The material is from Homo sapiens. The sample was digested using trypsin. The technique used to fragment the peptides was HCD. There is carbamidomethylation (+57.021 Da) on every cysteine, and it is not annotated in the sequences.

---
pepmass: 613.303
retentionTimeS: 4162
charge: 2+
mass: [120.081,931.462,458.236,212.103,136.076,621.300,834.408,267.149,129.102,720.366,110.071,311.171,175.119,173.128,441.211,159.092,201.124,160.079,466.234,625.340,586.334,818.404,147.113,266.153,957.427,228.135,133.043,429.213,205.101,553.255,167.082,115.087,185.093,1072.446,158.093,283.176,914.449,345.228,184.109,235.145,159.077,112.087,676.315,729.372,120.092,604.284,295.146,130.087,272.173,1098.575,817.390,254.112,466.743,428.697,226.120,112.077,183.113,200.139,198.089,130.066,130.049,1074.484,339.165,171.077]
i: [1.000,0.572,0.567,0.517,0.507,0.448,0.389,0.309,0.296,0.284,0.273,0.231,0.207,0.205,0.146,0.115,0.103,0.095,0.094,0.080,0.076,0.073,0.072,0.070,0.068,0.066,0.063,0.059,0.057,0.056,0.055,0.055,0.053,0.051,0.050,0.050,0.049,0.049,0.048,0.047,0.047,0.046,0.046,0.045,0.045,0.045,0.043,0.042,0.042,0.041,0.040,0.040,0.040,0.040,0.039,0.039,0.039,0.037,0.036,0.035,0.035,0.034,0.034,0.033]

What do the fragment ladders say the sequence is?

Precursor record: m/z 613.303 | charge 2+ | neutral mass 1224.591 Da.

We read the y series from the C-terminus, starting from water plus a proton (19.018):
y1 175.119: +156.101 = R
y(n) 458.236: +283.117 = a mass that would fit P + W
y(n) 621.300: +163.064 = Y
y(n) 720.366: +99.066 = V
y(n) 834.408: +114.042 = N
y(n) 931.462: +97.054 = P
From the last y ion to the intact peptide (MH+): 294.14 = possibly F + F

Putting the steps together: (294.14 Da)PNVY(283.117 Da)R. This is not a full sequence.

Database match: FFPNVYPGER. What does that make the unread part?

FF weighs 294.137, for the gap of 294.14.
PGE weighs 283.117, for the gap of 283.117.
Whole peptide: calculated 1224.593 Da, measured 1224.591.

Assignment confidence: near certain, 99%
Annotated peaks:
112.087  Imm-R-NH3
120.081  Imm-F
136.076  Imm-Y
158.093  y1-NH3
175.119  y1
184.109  int PN-CO
212.103  int PN
267.149  a2
295.146  b2
311.171  int PNV
441.211  y4-NH3
458.236  y4
466.234  y8++
621.300  y5
720.366  y6
817.390  y7-NH3
834.408  y7
931.462  y8